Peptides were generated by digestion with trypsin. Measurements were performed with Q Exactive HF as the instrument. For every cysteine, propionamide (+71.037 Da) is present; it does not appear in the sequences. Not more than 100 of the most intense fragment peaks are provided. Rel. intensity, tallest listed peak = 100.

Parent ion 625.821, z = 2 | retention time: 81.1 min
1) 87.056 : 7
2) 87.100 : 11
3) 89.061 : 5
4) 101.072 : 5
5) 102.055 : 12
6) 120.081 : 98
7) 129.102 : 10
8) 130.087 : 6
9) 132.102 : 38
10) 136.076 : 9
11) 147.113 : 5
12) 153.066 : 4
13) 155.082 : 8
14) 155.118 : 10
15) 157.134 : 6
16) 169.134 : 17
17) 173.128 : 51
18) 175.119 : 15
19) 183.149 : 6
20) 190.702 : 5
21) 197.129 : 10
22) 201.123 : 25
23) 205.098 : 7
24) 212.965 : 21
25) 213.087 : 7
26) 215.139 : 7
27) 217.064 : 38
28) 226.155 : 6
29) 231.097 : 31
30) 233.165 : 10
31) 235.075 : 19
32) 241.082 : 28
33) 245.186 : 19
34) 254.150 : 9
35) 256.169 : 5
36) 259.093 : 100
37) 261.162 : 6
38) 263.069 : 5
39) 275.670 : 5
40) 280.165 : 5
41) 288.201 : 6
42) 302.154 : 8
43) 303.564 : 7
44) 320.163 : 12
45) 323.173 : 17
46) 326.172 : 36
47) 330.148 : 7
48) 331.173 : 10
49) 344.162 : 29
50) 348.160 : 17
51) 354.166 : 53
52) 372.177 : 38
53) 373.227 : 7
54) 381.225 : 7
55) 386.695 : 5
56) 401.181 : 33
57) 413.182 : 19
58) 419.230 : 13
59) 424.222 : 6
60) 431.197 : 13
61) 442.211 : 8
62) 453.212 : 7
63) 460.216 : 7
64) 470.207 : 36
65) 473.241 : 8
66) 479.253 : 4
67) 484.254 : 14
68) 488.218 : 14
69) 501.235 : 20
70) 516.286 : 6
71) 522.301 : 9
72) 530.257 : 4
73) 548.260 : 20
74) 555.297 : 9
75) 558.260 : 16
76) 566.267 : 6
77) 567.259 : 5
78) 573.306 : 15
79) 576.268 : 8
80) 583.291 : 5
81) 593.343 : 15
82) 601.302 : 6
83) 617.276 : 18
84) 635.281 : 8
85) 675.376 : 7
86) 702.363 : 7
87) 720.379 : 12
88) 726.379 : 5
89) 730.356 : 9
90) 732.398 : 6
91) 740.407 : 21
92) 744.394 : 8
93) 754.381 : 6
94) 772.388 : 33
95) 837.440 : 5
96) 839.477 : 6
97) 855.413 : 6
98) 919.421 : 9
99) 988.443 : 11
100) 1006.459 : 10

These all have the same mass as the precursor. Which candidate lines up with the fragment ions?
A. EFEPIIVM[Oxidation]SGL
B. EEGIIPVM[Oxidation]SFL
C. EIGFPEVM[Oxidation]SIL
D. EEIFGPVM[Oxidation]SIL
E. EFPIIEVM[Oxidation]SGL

Option D.

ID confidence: 0.99
Peak labels: b2 = 259.093; imm F = 120.081; b3-H2O = 354.166; y1 = 132.102; b3 = 372.177; b7 = 772.388; a2 = 231.097; int PVM[Oxidation] = 344.162; b2-H2O = 241.082; b4-H2O = 501.235; y2 = 245.186; int M[Oxidation]SI = 348.160; b5-H2O = 558.260; int PVM[Oxidation]S = 431.197; a1 = 102.055; b9-H2O = 988.443; b9 = 1006.459; b8 = 919.421; int GPV = 254.150; a7 = 744.394; b5 = 576.268; y6 = 675.376; int M[Oxidation]SI-H2O = 330.148; b7-H2O = 754.381; y7 = 732.398; y4 = 479.253